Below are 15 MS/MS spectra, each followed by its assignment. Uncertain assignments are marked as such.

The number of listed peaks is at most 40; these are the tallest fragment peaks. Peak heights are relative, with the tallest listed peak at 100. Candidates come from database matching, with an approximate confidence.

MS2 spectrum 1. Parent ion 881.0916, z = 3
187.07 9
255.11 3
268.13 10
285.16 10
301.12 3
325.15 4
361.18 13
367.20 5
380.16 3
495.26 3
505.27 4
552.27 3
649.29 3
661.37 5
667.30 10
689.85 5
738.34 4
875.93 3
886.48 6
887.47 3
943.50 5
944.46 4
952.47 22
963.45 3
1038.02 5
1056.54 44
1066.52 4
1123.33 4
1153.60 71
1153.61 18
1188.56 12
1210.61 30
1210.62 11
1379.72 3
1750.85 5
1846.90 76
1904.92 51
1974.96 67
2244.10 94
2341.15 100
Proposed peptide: unknown
Observed mass: 2640.253 Da

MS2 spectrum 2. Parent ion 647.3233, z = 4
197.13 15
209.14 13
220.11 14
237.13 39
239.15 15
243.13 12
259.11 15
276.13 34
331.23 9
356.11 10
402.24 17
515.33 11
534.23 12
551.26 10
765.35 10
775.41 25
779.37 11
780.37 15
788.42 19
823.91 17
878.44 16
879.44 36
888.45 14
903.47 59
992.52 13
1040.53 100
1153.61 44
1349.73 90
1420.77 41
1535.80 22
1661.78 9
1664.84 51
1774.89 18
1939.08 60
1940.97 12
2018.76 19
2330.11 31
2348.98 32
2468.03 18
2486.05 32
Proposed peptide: QKPDGVFQEDAPVIHQEMIGGLR + a sodium ion in place of a proton (+21.982 Da) (site open)
Estimated confidence: 40%
Lower-ranked matches: something unlisted (prob. 60%)
Observed mass: 2585.264 Da
Peak labels: y_9 = 1040.53, y_12 = 1349.73, y_8 = 903.47, y_10 = 1153.61, y_13 = 1420.77, internal FQ = 276.13, y_21 = 2330.11, y_7 = 775.41, y_14 = 1535.80, y_4 = 402.24, internal PV = 197.13, b_2-18 = 239.15, y_5 = 515.33

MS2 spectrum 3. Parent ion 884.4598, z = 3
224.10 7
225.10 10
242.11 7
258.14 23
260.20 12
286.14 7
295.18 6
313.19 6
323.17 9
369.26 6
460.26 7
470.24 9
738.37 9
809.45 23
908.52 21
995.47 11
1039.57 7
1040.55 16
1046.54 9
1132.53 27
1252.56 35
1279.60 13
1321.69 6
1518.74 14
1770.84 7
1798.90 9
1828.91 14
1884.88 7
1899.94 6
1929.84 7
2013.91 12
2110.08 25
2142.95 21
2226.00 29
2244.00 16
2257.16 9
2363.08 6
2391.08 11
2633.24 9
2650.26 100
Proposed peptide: GPSVFPLAPSSKSTSGGTAALGC[Carbamidomethyl]LVK[Hex]
Estimated confidence: 35%
Lower-ranked matches: something unlisted (prob. 65%)
Observed mass: 2650.358 Da
Peak labels: b_11 = 1040.55, y_5 = 738.37, b_5-18 = 470.24, b_4-18 = 323.17, b_3 = 242.11, b_3-18 = 224.10

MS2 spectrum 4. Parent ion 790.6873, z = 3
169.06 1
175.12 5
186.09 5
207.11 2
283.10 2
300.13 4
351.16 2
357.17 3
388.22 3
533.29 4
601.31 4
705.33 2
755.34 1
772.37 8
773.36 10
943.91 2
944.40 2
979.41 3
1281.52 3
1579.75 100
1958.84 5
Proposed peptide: ANNIAYEDVVGGEDWNPVEEK + a sodium ion in place of a proton (+21.982 Da) (site open)
Estimated confidence: 40%
Lower-ranked matches: something unlisted (prob. 60%)
Observed mass: 2369.040 Da
Peak labels: b_2 = 186.09, b_3 = 300.13, y_5 = 601.31, y_11 = 1281.52, y_17(2+) = 979.41, b_3-17 = 283.10, y_16(2+) = 943.91, b_2-17 = 169.06

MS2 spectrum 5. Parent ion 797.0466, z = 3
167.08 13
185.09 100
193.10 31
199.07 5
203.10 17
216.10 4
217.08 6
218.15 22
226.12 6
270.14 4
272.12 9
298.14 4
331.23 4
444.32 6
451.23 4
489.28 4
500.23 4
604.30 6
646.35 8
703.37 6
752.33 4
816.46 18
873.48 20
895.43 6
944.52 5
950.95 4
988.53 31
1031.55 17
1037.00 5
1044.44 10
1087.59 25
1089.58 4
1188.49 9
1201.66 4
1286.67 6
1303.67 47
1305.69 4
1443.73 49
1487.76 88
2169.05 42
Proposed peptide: [Carbamidomethyl]-YPGPQAEGDSEGLSQGLVDREK
Estimated confidence: 35%
Lower-ranked matches: something unlisted (prob. 65%)
Observed mass: 2388.118 Da
Peak labels: y_21 = 2169.05, a_1 = 193.10, y_7 = 816.46, y_9 = 1031.55, b_11 = 1188.49, y_5 = 646.35, y_17(2+) = 895.43, y_8 = 944.52, internal PGPQA = 451.23, y_18-17(2+) = 950.95, y_11 = 1201.66

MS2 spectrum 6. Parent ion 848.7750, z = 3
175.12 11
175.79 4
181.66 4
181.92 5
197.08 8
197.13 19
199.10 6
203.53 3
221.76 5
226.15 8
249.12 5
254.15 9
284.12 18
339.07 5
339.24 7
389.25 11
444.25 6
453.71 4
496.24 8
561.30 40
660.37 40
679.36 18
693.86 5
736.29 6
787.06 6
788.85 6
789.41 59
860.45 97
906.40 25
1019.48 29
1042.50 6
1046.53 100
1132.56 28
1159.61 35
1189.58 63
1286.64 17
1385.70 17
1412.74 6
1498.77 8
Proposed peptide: GPEEEH[Carbamidomethyl]LGILGPVIWAEVGDTIR
Estimated confidence: 40%
Lower-ranked matches: GPEEE[Carbamidomethyl]HLGILGPVIWAEVGDTIR (prob. 15%); GPEE[Carbamidomethyl]EHLGILGPVIWAEVGDTIR (prob. 15%); something unlisted (prob. 30%)
The peaks do not settle the modification site.
Observed mass: 2543.303 Da
Peak labels, taking the likeliest candidate: y_9 = 1046.53, y_8 = 860.45, b_11 = 1189.58, y_7 = 789.41, y_5 = 561.30, y_6 = 660.37, y_10 = 1159.61, b_9 = 1019.48, b_10 = 1132.56, b_8 = 906.40, internal PV = 197.13, b_3 = 284.12, b_12 = 1286.64, b_13 = 1385.70, y_3 = 389.25, y_1 = 175.12, internal GPV = 254.15, b_14 = 1498.77, b_6 = 736.29, y_13 = 1412.74, b_8(2+) = 453.71

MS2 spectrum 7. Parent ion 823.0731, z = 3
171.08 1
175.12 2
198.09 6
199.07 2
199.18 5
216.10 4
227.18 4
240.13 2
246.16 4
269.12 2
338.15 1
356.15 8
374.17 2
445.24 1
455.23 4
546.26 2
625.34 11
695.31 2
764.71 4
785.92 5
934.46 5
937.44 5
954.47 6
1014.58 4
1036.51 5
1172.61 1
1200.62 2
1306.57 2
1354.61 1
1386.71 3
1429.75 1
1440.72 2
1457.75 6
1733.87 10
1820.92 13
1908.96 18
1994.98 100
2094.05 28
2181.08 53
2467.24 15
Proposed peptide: no confident match
Observed mass: 2466.197 Da

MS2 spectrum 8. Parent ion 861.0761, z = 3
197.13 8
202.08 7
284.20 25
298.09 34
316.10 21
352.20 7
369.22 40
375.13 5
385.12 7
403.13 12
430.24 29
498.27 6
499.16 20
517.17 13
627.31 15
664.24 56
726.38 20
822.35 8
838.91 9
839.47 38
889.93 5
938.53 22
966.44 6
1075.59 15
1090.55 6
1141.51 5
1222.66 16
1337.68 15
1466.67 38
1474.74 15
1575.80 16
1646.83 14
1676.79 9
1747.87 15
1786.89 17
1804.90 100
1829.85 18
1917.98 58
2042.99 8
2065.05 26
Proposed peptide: C[Pyro-carbamidomethyl]TASNFLGTATHDFHVIVEEPPR
Estimated confidence: 70%
Lower-ranked matches: something unlisted (prob. 30%)
Observed mass: 2580.206 Da
Peak labels: y_16 = 1804.90, y_17 = 1917.98, b_6 = 664.24, y_3 = 369.22, y_7 = 839.47, b_3-18 = 298.09, y_18 = 2065.05, y_8 = 938.53, b_3 = 316.10, b_5-18 = 499.16, y_6 = 726.38, y_16-18 = 1786.89, y_10 = 1222.66, y_13 = 1575.80, y_11 = 1337.68, y_9 = 1075.59, y_5 = 627.31, y_12 = 1474.74, y_15 = 1747.87, y_14 = 1646.83, b_5 = 517.17, b_4 = 403.13, b_15(2+) = 822.35, y_3-17 = 352.20, b_4-18 = 385.12, internal SN = 202.08, y_4 = 498.27, a_4 = 375.13

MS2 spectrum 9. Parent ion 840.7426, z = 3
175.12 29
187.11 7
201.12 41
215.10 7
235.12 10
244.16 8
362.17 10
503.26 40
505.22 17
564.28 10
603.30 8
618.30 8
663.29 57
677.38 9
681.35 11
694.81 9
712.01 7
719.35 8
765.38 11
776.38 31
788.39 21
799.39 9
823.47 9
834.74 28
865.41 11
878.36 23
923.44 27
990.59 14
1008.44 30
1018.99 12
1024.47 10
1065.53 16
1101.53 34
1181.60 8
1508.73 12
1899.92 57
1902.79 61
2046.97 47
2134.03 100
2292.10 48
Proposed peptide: EVGTPHGIILDSVDAAFIC[Carbamidomethyl]PGSSR with a sodium ion in place of a proton (+21.982 Da) (unlocalised)
Estimated confidence: 90%
Protein's organism: Homo sapiens
Observed mass: 2519.206 Da
Peak labels: y_20 = 2134.03, y_6 = 663.29, y_18 = 1899.92, y_22 = 2292.10, a_2 = 201.12, y_5 = 503.26, y_7 = 776.38, y_1 = 175.12, precursor-18(3+) = 834.74, y_8 = 923.44, y_19(2+) = 1018.99, b_15-18 = 1508.73, y_16(2+) = 865.41, internal PH = 235.12, b_16(2+) = 799.39, y_13(2+) = 694.81, b_14-18(2+) = 719.35, internal SV = 187.11

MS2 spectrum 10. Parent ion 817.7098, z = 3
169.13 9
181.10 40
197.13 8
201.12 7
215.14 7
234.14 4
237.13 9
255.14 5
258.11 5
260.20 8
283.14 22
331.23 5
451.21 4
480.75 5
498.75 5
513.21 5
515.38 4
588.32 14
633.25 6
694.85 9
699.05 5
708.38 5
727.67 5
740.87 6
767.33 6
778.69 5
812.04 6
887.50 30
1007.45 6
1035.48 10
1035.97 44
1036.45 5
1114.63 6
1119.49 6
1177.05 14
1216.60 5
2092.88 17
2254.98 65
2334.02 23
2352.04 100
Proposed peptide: VPGQGSSEDDLQEEEQIEQAIK with a sodium ion in place of a proton (+21.982 Da); the site is not settled
Estimated confidence: 40%
Lower-ranked matches: something unlisted (prob. 60%)
Observed mass: 2450.108 Da
Peak labels: y_21 = 2352.04, y_20 = 2254.98, y_21-18 = 2334.02, internal PGQ = 283.14, y_5 = 588.32, a_2 = 169.13, b_2 = 197.13, y_2 = 260.20, y_20-17(2+) = 1119.49, precursor-17(3+) = 812.04, y_3 = 331.23, y_10 = 1216.60, internal QE = 258.11

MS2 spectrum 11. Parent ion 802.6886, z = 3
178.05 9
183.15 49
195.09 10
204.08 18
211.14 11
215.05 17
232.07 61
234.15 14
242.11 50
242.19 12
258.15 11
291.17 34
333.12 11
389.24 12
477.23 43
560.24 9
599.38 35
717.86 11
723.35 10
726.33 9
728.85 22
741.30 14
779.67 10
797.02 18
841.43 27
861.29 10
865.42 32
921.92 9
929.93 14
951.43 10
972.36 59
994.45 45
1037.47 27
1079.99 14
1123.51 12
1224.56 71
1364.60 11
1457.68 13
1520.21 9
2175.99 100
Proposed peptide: no confident match
Observed mass: 2405.044 Da

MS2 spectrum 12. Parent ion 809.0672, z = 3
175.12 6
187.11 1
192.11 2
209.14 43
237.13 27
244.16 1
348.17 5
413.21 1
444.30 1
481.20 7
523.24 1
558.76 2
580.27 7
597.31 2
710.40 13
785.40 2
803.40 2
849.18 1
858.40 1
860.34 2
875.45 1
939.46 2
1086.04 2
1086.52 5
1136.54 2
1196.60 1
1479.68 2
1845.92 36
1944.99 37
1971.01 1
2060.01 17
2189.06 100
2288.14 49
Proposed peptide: unassigned
Observed mass: 2424.180 Da

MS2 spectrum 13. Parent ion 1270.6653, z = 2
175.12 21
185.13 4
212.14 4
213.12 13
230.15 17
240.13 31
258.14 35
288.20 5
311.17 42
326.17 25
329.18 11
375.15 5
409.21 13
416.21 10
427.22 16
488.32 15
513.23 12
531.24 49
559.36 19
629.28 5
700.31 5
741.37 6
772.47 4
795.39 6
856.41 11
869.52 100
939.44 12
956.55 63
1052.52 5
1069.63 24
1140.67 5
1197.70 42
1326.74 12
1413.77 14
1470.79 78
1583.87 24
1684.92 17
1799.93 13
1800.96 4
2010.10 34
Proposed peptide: [Carbamidomethyl]-VTASDPLDTLGSEGALSPGGVASLLR
Estimated confidence: 70%
Lower-ranked matches: something unlisted (prob. 30%)
Observed mass: 2539.316 Da
Peak labels: y_9 = 869.52, y_16 = 1470.79, y_10 = 956.55, b_5 = 531.24, b_3-18 = 311.17, y_13 = 1197.70, b_2 = 258.14, y_21 = 2010.10, b_2-18 = 240.13, internal DPL = 326.17, y_11 = 1069.63, y_17 = 1583.87, y_1 = 175.12, y_5 = 559.36, a_2 = 230.15, y_18 = 1684.92, internal PLDT = 427.22, y_4 = 488.32, y_15 = 1413.77, y_19 = 1799.93, b_9-18 = 939.44, y_14 = 1326.74, b_5-18 = 513.23, b_8 = 856.41, b_3 = 329.18, b_4 = 416.21, b_7 = 741.37, internal TASD = 375.15, b_10-18 = 1052.52, y_2 = 288.20, y_12 = 1140.67, internal AL = 185.13, y_8 = 772.47

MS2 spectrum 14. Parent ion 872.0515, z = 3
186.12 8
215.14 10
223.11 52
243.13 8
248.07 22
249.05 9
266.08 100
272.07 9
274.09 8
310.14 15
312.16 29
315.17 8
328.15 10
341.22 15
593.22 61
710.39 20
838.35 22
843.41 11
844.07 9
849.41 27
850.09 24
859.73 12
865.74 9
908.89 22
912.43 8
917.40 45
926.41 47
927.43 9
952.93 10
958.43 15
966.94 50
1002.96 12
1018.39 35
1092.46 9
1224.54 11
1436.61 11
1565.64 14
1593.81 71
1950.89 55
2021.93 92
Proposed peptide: SYSC[Carbamidomethyl]QVTHEGSTVEK[Carbamidomethyl]TVAPTEC[Carbamidomethyl]S
Estimated confidence: 25%
Lower-ranked matches: [Carbamidomethyl]-SYSC[Carbamidomethyl]QVTHEGSTVEKTVAPTEC[Carbamidomethyl]S (prob. 10%); something unlisted (prob. 65%)
The peaks do not settle the modification site.
Observed mass: 2613.133 Da
Peak labels, taking the likeliest candidate: y_2 = 266.08, b_18 = 2021.93, y_5 = 593.22, b_17 = 1950.89, a_2 = 223.11, b_17-18(2+) = 966.94, b_16(2+) = 926.41, b_16-18(2+) = 917.40, y_2-18 = 248.07, a_3 = 310.14, b_14 = 1565.64, b_18-17(2+) = 1002.96, b_13 = 1436.61, internal PTE = 328.15, internal EK[Carbamidomethyl] = 315.17

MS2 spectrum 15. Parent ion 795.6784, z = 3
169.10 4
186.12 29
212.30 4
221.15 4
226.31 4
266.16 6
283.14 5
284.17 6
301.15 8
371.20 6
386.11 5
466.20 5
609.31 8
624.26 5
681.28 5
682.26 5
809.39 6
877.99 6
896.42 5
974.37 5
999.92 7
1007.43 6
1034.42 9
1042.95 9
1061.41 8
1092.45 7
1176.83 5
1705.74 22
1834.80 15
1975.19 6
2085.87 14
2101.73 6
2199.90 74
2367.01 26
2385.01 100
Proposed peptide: GKDSYETSQLDDQSAETHSHK with a sodium ion in place of a proton (+21.982 Da) (unlocalised)
Estimated confidence: 90%
Protein's organism: Homo sapiens
Observed mass: 2384.013 Da
Peak labels: precursor = 2385.01, y_19 = 2199.90, b_2 = 186.12, y_15 = 1705.74, y_16 = 1834.80, y_18(2+) = 1042.95, y_18-17(2+) = 1034.42, y_5 = 609.31, b_3 = 301.15, y_2 = 284.17, y_2-18 = 266.16, y_7 = 809.39, y_3 = 371.20, b_3-18 = 283.14, y_8 = 896.42, b_12(2+) = 681.28, b_2-17 = 169.10

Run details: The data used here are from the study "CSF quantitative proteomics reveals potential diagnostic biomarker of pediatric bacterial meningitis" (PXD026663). Species: Homo sapiens. CSF 50 ul, RapigestSF denaturation, DTT reduction, IAM alkylation, overnight trypsin digestion, desalting; nanoLC (EASY-nLC 1000) Q Exactive Plus, 120 min gradient, DDA HCD. Protease used: trypsin. Note that fragments of known charge are reported as if singly charged.